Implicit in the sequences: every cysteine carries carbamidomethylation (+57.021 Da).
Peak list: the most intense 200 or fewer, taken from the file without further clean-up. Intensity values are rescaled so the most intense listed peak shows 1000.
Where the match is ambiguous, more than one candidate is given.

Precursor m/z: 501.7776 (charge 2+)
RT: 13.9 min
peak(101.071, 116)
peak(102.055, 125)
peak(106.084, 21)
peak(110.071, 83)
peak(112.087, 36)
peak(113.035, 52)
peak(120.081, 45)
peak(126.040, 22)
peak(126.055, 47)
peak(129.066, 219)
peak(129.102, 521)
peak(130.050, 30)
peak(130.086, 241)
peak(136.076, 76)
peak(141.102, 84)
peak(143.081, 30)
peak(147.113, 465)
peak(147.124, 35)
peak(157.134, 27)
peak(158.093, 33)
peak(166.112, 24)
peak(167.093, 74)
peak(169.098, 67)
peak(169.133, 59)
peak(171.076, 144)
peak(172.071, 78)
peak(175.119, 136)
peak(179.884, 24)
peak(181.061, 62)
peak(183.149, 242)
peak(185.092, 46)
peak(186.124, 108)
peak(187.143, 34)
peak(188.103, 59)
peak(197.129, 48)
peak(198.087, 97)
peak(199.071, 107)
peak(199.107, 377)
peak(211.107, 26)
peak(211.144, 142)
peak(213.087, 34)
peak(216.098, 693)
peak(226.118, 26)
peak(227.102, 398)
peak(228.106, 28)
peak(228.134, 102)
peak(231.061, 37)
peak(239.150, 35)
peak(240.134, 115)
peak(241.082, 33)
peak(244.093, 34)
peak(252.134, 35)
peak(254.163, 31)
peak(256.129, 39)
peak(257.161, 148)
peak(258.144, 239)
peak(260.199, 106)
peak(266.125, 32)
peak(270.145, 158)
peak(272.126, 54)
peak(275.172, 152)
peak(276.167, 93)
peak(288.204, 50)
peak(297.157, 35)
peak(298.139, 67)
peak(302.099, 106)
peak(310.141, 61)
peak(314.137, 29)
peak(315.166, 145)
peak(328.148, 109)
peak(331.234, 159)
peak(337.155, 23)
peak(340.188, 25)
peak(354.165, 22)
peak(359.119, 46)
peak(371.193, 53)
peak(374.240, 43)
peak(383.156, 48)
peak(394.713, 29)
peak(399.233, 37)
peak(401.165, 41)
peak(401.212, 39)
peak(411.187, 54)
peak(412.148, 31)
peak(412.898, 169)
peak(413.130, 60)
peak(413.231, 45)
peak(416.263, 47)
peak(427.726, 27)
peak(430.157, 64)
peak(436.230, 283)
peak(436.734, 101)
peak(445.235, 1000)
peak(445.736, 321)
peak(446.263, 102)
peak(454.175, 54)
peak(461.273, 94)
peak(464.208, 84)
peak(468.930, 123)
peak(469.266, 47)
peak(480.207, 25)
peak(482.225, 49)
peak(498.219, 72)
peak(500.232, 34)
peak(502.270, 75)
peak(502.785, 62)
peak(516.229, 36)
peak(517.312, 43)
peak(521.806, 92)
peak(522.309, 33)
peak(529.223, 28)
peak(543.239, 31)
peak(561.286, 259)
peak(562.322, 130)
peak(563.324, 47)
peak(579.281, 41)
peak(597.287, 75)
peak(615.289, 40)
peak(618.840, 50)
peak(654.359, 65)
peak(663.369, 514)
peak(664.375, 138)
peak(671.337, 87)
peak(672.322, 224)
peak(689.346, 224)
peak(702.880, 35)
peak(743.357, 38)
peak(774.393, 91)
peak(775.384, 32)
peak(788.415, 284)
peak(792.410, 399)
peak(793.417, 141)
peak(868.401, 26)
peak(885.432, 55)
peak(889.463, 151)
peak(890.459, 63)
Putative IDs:
1. LPETTSVQK: 99%
Formula: C43H75N11O16
Theoretical neutral mass: 1001.5393 Da
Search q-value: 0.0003
Peak assignments:
101.071,imm(Q)
102.055,imm(E)
129.102,y(1)-H2O
130.086,y(1)-NH3
147.113,y(1)
183.149,a(2)
211.144,b(2)
257.161,y(2)-H2O
258.144,y(2)-NH3
275.172,y(2)
310.141,int. PET-H2O
328.148,int. PET
340.188,b(3)
374.240,y(3)
436.230,y(8)-H2O++
436.734,y(8)-H2O++ isotope
445.235,y(8)++
445.736,y(8)++ isotope
461.273,y(4)
516.229,int. PETTS
562.322,y(5)
563.324,y(5) isotope
663.369,y(6)
664.375,y(6) isotope
774.393,y(7)-H2O
775.384,y(7)-NH3
792.410,y(7)
793.417,y(7) isotope
889.463,y(8)
890.459,y(8) isotope
Another precursor seems to contribute: TNVQDDALK, charge 2, m/z 502.26; its peaks: b(2) 216.098, y(2) 260.199, b(3) 315.166, y(3) 331.234, y(4) 446.263, y(5) 561.286, y(6) 689.346, y(7) 788.415

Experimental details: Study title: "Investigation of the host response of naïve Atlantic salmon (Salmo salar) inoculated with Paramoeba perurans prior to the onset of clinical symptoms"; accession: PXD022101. Sample from Salmo salar. Sample conditions: material: blood serum. The proteins had been digested by trypsin. Spectra were recorded on Q Exactive using HCD fragmentation.